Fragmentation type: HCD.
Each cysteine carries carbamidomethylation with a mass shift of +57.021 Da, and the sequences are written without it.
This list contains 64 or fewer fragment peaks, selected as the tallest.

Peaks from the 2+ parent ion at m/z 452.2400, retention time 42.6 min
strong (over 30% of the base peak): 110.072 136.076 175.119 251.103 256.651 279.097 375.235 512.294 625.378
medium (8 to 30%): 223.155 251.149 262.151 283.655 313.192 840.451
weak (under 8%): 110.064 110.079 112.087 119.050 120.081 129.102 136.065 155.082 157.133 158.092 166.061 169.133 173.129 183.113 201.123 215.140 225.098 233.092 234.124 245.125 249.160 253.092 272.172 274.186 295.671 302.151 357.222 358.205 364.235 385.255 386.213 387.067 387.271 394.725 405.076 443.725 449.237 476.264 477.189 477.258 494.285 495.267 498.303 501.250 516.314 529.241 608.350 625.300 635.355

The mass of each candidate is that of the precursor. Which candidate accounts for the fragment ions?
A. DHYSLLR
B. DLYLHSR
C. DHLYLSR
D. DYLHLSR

Chosen: D (DYLHLSR). b and y ions matched in the spectrum: 3 for A, 5 for B, 6 for C and 10 for D.

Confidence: high
Fragment assignments:
512.29 y4
251.10 a2
110.07 Imm-H
256.65 y4^2
375.24 y3
625.38 y5
136.08 Imm-Y
175.12 y1
279.10 b2
251.15 internal-LH
262.15 y2
313.19 y5^2
223.16 internal-LH-CO
394.73 y6^2
183.11 internal-LS-H2O
201.12 internal-LS
495.27 y4-NH3
158.09 y1-NH3
443.73 parent-NH3^2
364.24 internal-LHL
529.24 b4
357.22 y3-H2O
245.13 y2-NH3
494.29 y4-H2O
112.09 Imm-R-NH3
608.35 y5-NH3
173.13 internal-LS-CO
358.21 y3-NH3
386.21 y6-NH3^2